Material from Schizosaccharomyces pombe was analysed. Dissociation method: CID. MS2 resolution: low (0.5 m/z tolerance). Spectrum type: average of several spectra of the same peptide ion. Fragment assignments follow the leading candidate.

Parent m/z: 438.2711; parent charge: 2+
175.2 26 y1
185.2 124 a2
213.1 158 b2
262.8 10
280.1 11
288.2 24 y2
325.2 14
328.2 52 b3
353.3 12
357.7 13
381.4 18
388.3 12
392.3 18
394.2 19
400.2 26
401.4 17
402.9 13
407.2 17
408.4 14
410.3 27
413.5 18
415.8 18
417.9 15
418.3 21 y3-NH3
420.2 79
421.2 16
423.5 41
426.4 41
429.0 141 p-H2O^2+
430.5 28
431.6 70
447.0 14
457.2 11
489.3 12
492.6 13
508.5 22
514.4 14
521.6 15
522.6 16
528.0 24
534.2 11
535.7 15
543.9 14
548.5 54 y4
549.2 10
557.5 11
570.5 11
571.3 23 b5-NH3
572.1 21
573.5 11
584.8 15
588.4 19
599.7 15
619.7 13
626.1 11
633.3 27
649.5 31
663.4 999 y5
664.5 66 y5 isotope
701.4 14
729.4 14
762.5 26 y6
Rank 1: IVDLFLR
Certainty: 95%
Monoisotopic mass: 874.5276 Da | Matched intensity: 64% | Cleavages seen: 5 of 6 | Source protein: Probable lipase C14C8.15 (SPBC14C8.15, O60095) | Location: 293-299 | Protein's organism: Schizosaccharomyces pombe